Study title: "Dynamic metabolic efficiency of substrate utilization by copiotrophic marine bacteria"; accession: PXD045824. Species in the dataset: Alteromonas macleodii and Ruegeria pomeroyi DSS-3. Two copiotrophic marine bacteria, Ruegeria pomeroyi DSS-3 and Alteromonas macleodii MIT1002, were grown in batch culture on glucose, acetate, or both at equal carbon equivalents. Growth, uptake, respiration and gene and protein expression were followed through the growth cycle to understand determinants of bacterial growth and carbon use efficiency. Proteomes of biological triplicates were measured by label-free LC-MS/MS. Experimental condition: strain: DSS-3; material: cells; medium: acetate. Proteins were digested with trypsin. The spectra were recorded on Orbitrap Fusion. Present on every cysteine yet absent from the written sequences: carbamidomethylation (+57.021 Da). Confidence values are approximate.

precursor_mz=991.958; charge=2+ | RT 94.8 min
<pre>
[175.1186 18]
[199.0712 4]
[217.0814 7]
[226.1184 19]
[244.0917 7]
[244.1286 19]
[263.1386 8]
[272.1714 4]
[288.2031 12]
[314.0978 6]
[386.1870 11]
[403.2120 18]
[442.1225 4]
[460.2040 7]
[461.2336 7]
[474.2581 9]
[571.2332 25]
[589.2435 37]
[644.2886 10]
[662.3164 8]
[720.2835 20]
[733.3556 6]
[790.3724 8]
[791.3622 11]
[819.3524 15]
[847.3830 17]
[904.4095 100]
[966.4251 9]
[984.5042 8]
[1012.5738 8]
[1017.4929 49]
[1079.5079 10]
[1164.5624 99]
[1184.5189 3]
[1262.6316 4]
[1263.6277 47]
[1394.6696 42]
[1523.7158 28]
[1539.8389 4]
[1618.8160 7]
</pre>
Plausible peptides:
1. DTDKEMVFIGGGAGMAPMR, 99%
Theoretical neutral mass: 1981.9060 Da
Share of listed intensity explained: 85%
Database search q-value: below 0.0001
Source protein: Na(+)-translocating NADH-quinone reductase subunit F (nqrF, Q5LLL7)
Organism: Ruegeria pomeroyi
Observed mass: 1981.901 Da
Assignments: 175.1186 y1, 199.0712 b2-18, 217.0814 b2, 244.1286 DK internal, 314.0978 b3-18, 386.1870 y3-17, 403.2120 y3, 460.2040 b4, 571.2332 b5-18, 589.2435 b5, 662.3164 y6, 720.2835 b6, 733.3556 y7, 790.3724 y8, 791.3622 a7, 819.3524 b7, 847.3830 y9, 904.4095 y10, 966.4251 b8, 1017.4929 y11, 1079.5079 b9, 1164.5624 y12, 1263.6277 y13, 1394.6696 y14, 1523.7158 y15